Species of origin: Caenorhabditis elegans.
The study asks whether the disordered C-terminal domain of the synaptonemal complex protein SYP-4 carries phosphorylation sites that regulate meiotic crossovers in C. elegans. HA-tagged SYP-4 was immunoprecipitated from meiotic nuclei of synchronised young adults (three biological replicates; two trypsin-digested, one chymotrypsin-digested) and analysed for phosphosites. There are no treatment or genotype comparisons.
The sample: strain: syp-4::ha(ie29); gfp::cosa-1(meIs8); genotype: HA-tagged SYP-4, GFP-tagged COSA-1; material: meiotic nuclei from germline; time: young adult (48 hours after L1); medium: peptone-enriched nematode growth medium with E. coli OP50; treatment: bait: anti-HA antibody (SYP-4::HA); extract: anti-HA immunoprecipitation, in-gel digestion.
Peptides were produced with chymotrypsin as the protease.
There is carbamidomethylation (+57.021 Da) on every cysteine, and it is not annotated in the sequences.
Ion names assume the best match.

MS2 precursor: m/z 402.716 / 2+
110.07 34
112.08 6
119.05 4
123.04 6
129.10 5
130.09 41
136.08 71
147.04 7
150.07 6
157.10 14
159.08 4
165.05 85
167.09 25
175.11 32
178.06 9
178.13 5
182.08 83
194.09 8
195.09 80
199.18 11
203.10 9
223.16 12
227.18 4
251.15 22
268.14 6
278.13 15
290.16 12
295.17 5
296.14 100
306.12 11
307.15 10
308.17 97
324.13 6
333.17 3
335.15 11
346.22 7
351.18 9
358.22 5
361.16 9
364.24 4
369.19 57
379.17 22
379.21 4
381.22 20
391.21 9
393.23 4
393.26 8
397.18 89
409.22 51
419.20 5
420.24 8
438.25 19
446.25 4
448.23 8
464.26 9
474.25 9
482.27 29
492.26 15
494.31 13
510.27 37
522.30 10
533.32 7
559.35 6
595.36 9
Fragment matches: imm(H) at 110.07, imm(Y) at 136.08, y1 at 182.08, a3 at 268.14, b3-H2O at 278.13, y2 at 295.17, b3 at 296.14, a4 at 369.19, b4-H2O at 379.17, b4 at 397.18, a5 at 482.27, b5-H2O at 492.26, b5 at 510.27
Call: SHATLLY
Est. probability: 40%
Lower-ranked matches: TTGHLIY (prob. 35%); ASHLTIY (prob. 15%)
Another sequence also explains some of the peaks.
Precursor neutral mass: 803.417 Da